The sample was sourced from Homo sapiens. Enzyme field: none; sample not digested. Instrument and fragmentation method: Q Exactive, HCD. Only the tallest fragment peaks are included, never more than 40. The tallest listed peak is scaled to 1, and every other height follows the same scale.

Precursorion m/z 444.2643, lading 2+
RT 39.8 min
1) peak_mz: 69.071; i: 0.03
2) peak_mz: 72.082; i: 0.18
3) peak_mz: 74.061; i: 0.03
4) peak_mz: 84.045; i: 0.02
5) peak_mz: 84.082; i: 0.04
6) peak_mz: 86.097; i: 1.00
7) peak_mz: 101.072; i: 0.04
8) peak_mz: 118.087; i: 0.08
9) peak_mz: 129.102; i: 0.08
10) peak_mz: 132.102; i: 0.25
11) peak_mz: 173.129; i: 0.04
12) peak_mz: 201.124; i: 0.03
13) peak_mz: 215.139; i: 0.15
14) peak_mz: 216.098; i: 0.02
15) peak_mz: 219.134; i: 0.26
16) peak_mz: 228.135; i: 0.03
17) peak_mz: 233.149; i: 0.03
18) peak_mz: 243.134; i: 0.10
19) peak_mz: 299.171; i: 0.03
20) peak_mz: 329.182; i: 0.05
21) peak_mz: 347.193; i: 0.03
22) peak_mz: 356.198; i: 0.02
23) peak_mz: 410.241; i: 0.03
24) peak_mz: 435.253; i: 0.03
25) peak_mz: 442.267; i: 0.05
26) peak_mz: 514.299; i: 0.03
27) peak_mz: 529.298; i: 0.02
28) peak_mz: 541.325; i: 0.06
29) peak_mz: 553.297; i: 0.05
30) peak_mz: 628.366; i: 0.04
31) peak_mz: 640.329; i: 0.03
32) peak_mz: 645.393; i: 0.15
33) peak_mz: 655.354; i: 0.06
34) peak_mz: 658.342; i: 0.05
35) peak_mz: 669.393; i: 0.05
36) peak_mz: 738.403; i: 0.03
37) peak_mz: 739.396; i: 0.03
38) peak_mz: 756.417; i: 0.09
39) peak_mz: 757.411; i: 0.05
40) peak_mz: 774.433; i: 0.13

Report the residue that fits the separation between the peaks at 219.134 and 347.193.
The separation is 128.059, consistent with glutamine (Q) at residue mass 128.059.

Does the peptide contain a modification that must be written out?
Nope.

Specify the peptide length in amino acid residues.
Residues: 8.

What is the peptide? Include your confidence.
IEKAVQSL
Match confidence: 99%

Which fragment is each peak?
132.102 y1; 219.134 y2; 347.193 y3; 645.393 y6; 774.433 y7; 243.134 b2; 442.267 b4; 669.393 b6; 201.124 y2-H2O; 329.182 y3-H2O; 628.366 y6-NH3; 757.411 y7-NH3; 739.396 b7-NH3; 215.139 a2; 216.098 internal QS; 228.135 internal VQ; 299.171 internal AVQ; 72.082 imm. V; 84.045 imm. E-H2O; 84.082 imm. K-NH3; 86.097 imm. L/I; 101.072 imm. Q

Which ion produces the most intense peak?
The ion imm. L/I accounts for m/z 86.097: the immonium ion of leucine or isoleucine.

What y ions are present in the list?
y1, y2, y3, y6 and y7.

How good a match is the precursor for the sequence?
Theory gives m/z 444.2635; the error is then +1.9 ppm.